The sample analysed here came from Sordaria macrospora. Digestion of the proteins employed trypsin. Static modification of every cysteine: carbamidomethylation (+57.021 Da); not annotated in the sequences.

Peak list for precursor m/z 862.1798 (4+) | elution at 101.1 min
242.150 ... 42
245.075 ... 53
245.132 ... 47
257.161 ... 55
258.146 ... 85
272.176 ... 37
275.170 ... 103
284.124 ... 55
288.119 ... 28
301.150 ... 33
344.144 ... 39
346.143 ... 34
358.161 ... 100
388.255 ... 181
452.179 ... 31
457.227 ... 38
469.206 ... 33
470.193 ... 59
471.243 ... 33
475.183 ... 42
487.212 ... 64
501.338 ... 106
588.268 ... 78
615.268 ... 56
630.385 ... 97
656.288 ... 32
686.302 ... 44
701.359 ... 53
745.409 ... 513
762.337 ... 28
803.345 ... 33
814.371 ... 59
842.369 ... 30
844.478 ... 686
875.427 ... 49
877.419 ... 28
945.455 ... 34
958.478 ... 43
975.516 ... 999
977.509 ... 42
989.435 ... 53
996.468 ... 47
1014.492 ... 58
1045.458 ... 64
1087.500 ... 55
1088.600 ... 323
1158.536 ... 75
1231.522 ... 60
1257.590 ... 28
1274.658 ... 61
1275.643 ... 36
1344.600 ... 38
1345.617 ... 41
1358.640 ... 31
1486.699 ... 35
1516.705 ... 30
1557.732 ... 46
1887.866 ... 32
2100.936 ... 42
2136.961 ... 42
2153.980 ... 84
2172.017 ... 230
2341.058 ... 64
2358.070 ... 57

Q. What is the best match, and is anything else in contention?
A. {"GETQAQAQTVLNQFKEDPDAWLMVDEILQK": "confident, 99%"}

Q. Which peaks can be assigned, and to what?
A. 275.170 is y2+ | 388.255 is y3+ | 501.338 is y4+ | 630.385 is y5+ | 745.409 is y6+ | 844.478 is y7+ | 975.516 is y8+ | 1088.600 is y9+ | 1274.658 is y10+ | 288.119 is b3+ | 487.212 is b5+ | 615.268 is b6+ | 686.302 is b7+ | 814.371 is b8+ | 1014.492 is b10+ | 2172.017 is b20+ | 2358.070 is b21+ | 257.161 is y2-H2O+ | 258.146 is y2-NH3+ | 958.478 is y8-NH3+ | 469.206 is b5-H2O+ | 470.193 is b5-NH3+ | 996.468 is b10-H2O+ | 2153.980 is b20-H2O+ | 2341.058 is b21-NH3+ | 242.150 is internal LQ | 245.075 is internal ED | 245.132 is internal LM | 284.124 is internal PDA | 301.150 is internal TQA | 344.144 is internal VDE | 346.143 is internal MVD | 358.161 is internal DEI | 457.227 is internal VDEI | 471.243 is internal DEIL | 475.183 is internal MVDE

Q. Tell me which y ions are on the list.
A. y2, y3, y4, y5, y6, y7, y8, y9 and y10.

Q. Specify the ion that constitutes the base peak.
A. The peak at m/z 975.516 belongs to y8+, i.e. the last 8 residues (MVDEILQK), charge 1+.